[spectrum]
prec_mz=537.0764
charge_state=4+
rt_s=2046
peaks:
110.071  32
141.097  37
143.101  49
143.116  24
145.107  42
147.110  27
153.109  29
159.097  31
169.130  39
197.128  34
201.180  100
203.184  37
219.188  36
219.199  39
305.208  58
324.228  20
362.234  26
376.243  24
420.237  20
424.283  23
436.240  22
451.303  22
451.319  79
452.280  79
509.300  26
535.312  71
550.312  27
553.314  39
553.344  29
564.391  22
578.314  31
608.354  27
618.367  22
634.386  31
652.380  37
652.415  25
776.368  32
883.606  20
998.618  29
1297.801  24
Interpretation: [+304.2054]-FTVPVLWDK[+304.2054]K[+304.2054] (very strong, 99%)
Precursor error: -16.8 ppm
Matched intensity: 34%
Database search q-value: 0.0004
Source protein: GST C-terminal domain-containing protein (Ahy_B04g070758, A0A444ZJ26)
Position in protein: 127-136
Taxon: Arachis hypogaea
Peak assignments:
* 451.319 = y(1)
* 883.606 = y(2)
* 998.618 = y(3)
* 1297.801 = y(5)
* 452.280 = b(1)
* 553.314 = b(2)
* 652.380 = b(3)
* 535.312 = b(2)-H2O
* 634.386 = b(3)-H2O
* 424.283 = a(1)
* 305.208 = intact tag

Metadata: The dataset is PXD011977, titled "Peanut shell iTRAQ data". The specimen is from Arachis hypogaea. Sample conditions: run type: fraction series; material: shell; extract: high-pH reversed-phase peptide fraction; itraq channels: mixed treatment conditions. Digestion: trypsin. The data come from TripleTOF 5600.